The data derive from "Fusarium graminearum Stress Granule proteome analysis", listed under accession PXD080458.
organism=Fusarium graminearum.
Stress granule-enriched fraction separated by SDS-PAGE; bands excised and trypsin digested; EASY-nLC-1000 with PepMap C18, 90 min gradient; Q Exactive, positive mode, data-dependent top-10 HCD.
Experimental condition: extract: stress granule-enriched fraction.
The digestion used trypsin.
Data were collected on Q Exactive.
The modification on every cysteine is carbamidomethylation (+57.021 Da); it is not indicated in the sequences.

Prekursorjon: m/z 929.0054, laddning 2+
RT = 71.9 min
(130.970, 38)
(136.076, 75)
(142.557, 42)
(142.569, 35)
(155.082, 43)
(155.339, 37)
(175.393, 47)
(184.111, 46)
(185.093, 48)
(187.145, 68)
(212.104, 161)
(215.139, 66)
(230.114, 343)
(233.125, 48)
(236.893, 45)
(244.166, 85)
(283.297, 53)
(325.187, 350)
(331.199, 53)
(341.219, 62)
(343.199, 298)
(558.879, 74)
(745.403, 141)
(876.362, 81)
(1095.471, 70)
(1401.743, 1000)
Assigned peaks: int. PG = 155.082 | int. SP = 185.093 | int. TL-CO = 187.145 | b2-H2O = 212.104 | int. TL = 215.139 | b2 = 230.114 | y2 = 244.166 | b3-H2O = 325.187 | y3 = 331.199 | b3 = 343.199 | y13 = 1401.743
Candidate sequences:
  QTLIPGLTEIVETMSPK - very likely, 90%
PTMs: none
Molecular formula: C82H141N19O27S
Precursor error: -0.1 ppm
Backbone bonds with an ion: 5 of 16
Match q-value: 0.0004
Protein: Homoserine kinase (FUG_LOCUS35087, A0A2H3FFC8)